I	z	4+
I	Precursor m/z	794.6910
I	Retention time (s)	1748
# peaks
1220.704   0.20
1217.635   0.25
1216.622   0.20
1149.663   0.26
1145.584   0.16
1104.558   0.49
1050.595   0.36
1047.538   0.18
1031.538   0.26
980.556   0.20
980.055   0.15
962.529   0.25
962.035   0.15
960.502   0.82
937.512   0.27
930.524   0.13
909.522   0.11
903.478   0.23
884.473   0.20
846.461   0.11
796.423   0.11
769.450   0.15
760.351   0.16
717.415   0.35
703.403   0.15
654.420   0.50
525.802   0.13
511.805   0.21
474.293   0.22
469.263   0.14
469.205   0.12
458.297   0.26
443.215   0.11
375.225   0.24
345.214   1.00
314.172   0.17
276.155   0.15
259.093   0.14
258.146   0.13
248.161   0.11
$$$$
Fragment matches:
345.214,y3
654.420,y6
1104.558,y10
458.297,y4
1217.635,y11
980.556,b21(2+) iso1
884.473,y8
1047.538,y9
980.055,b21(2+)
769.450,y7
258.146,internal TGV
930.524,b20(2+)
469.205,b6-H2O
248.161,y2
Plausible peptides:
1) AADGTALAGLKTHLKGPTGVVIGYDDPVLPTK [probable]
Theoretical neutral mass: 3174.7289 Da; Precursor mass error: +1.9 ppm; Share of listed intensity explained: 41%; Bonds covered: 10 of 31; Taxon: Nitrospira moscoviensis

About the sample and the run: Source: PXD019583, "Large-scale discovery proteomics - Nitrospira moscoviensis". The sample comes from Nitrospira moscoviensis. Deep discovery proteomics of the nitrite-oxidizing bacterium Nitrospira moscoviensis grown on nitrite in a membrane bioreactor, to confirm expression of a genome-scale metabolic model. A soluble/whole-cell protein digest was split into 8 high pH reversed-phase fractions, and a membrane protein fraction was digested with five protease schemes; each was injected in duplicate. Sample conditions: strain: M-1; genome: NZ_CP011801.1; material: cells; medium: NOB mineral salts medium with nitrite; setting: membrane bioreactor, steady state; extract: membrane protein fraction (DDM solubilised). Peptides were produced with trypsin as the protease. Analysis was carried out on Q Exactive.